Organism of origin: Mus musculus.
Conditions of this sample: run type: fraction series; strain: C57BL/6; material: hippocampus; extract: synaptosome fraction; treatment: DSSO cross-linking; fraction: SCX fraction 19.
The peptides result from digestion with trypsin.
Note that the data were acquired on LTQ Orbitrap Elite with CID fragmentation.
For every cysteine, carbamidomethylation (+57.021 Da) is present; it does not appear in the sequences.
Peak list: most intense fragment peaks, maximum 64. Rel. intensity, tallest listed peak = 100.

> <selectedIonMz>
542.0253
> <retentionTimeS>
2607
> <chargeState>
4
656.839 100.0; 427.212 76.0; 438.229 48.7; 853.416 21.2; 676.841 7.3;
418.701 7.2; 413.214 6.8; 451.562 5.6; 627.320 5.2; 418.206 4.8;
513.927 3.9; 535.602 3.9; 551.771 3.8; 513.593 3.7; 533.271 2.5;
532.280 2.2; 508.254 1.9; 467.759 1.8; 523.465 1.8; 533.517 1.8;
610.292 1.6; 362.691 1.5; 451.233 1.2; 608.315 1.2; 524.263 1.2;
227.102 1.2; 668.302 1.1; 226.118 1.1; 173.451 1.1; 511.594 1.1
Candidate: QRLDNPEPISNGRPQSNSR - fairly high, 90%
Calculated monoisotopic mass: 2164.0733 Da
Error: -0.6 ppm
Bonds covered: 7 of 18
From protein: Presenilin-1 (Psen1, P49769)
Protein positions: 42-60
Measured neutral mass: 2164.072 Da
Fragment annotation:
mz,ion
226.118,internal PQ
227.102,internal PE
362.691,b6++
418.206,b7-H2O++
418.701,b7-NH3++
427.212,b7++
438.229,y12+++
451.233,y8++
508.254,y9++
513.593,y14+++
513.927,y14+++ isotope
532.280,b9++
551.771,y10++
608.315,y11++
610.292,b5-NH3
627.320,b5
656.839,y12++
853.416,b7